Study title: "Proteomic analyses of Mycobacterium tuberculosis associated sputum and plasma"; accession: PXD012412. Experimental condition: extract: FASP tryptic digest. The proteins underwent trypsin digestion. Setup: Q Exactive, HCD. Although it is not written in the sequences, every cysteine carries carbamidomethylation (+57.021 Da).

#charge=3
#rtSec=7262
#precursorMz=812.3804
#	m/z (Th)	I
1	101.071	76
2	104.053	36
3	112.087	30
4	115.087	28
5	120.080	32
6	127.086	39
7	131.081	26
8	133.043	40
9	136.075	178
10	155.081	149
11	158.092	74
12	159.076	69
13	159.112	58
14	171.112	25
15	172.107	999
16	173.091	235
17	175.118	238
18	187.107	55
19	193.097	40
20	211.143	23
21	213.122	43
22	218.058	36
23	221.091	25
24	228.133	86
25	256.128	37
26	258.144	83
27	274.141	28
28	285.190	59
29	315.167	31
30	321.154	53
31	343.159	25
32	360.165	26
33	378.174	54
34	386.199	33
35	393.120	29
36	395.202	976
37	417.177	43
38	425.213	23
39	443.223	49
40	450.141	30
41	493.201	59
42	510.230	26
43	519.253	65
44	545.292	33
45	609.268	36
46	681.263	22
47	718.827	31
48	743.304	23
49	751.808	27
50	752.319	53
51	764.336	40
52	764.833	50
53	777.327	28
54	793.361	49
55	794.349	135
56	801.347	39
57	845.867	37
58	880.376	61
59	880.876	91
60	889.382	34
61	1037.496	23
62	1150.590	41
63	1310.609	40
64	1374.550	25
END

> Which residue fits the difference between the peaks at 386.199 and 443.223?
The gap is 57.024, which matches glycine (G), residue mass 57.021.

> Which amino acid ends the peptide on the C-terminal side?
G, glycine.

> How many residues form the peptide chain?
23 residues in total.

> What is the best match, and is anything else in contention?
SAVQGPPERDLCGCYSVSSVLPG, 99%

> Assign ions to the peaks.
y2 = 173.091 | immonium Y = 136.075 | y2-H2O = 155.081 | b16-NH3^2 = 880.876 | b3 = 258.144 | immonium Q = 101.071 | b2 = 159.076 | b10^2 = 519.253 | b16-H2O^2 = 880.376 | b14^2 iso1 = 764.833 | b5 = 443.223 | b11 = 1150.590 | immonium C(cam) = 133.043 | b12 = 1310.609 | b14^2 = 764.336 | b15^2 = 845.867 | SVS-H2O internal = 256.128 | b16^2 = 889.382 | b4 = 386.199 | immonium R-NH3 = 112.087 | SVS internal = 274.141 | a2 = 131.081 | b10 = 1037.496 | b5-H2O = 425.213

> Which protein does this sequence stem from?
Immunoglobulin heavy constant alpha 1 (IGHA1, P01876, Homo sapiens), residues 169 to 191 (not unique: other genes encoding it, 1).